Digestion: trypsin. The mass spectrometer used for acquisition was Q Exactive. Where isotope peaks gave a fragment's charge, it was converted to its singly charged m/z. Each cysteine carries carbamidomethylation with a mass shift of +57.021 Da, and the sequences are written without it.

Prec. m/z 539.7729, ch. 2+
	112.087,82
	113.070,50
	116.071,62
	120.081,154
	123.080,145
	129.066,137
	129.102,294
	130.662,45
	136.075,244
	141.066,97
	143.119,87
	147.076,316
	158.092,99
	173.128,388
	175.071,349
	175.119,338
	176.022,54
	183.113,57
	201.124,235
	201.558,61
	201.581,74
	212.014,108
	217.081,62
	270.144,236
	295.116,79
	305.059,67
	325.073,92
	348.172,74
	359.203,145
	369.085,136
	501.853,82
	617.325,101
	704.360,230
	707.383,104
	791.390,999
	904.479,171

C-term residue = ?
R (arginine).

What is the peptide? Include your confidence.
SSLSSEALER
Chance of being right: 99%
Close rivals: none

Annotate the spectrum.
112.087 = imm(R-17), 147.076 = a2, 158.092 = y1-17, 173.128 = internal-SL-28, 175.071 = b2, 175.119 = y1, 183.113 = internal-SL-18, 201.124 = internal-SL, 217.081 = internal-SE, 270.144 = b3-18, 617.325 = y5, 704.360 = y6, 791.390 = y7, 904.479 = y8

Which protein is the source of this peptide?
Methylase involved in ubiquinone/menaquinone biosynthesis-like (Synpcc7942_0046, Q31S91), residues 2 to 11.

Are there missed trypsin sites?
Missed cleavages: none.